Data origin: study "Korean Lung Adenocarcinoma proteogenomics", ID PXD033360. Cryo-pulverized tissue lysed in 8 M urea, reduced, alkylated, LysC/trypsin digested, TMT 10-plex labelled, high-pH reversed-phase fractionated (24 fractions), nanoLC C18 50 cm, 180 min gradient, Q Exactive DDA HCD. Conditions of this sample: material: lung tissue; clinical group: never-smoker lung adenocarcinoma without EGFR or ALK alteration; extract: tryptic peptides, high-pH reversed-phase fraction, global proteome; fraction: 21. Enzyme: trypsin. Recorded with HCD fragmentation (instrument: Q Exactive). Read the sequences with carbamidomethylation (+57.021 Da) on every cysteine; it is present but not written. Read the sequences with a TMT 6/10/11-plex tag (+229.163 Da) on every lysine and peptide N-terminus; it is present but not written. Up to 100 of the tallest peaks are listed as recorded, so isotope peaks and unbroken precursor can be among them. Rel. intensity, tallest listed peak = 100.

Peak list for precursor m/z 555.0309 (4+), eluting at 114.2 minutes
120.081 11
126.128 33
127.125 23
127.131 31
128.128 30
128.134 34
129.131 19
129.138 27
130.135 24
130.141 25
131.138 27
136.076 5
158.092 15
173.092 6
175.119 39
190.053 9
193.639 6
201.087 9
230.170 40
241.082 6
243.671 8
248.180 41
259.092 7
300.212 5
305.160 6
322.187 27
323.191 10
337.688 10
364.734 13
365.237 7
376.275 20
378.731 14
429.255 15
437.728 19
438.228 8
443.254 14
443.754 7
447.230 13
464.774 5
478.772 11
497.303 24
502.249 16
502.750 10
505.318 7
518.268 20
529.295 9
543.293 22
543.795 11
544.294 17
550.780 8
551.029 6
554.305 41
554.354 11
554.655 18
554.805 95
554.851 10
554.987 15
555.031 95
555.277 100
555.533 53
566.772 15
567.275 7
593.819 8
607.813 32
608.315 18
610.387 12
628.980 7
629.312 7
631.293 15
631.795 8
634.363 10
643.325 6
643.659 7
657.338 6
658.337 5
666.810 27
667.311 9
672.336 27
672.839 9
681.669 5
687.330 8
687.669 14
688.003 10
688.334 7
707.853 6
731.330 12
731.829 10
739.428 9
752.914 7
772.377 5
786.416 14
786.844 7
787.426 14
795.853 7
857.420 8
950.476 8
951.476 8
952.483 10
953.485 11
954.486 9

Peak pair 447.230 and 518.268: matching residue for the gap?
Difference 71.038, in line with alanine (A) (residue mass 71.037).

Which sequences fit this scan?
RQLEEAEEEAT[Formyl]RANASR
Chance of being right: 0.90

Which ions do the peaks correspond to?
reporter 126.128, reporter 127.125, reporter 127.131, reporter 128.128, reporter 128.134, reporter 129.131, reporter 129.138, reporter 130.135, reporter 130.141, reporter 131.138, y1-NH3 158.092, internal EA-CO 173.092, y1 175.119, b1++ 193.639, internal EA 201.087, cleaved tag 230.170, internal EE-H2O 241.082, internal EE 259.092, y6++ 337.688, b4++ 378.731, y8++ 437.728, y8++ isotope 438.228, b5++ 443.254, b5++ isotope 443.754, y4 447.230, b6++ 478.772, b2-NH3 497.303, y9++ 502.249, y9++ isotope 502.750, y5 518.268, b7++ 543.293, b7++ isotope 543.795, prec-NH3++++ 550.780, prec-NH3++++ isotope 551.029, prec++++ 555.031, prec++++ isotope 555.277, prec++++ 2nd isotope 555.533, y10++ 566.772, y10++ isotope 567.275, b8++ 607.813, b8++ isotope 608.315, b3-NH3 610.387, b14+++ 628.980, b14+++ isotope 629.312, y11++ 631.293, y11++ isotope 631.795, y6-NH3 657.338, y12++ 666.810, y12++ isotope 667.311, b9++ 672.336, b9++ isotope 672.839, b16+++ 681.669, b10++ 707.853, y13++ 731.330, y13++ isotope 731.829, b4-NH3 739.428, b11++ 772.377, y14-H2O++ 786.844, y14++ 795.853, y8-NH3 857.420

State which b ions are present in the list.
b1, b4, b5, b6, b7, b8, b9, b10, b11, b14 and b16.

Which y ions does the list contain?
y1, y4, y5, y6, y8, y9, y10, y11, y12, y13 and y14.

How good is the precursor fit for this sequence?
Compared with the calculated m/z (555.0319), the error amounts to -1.8 ppm.

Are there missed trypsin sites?
2 missed: after R1 and R12.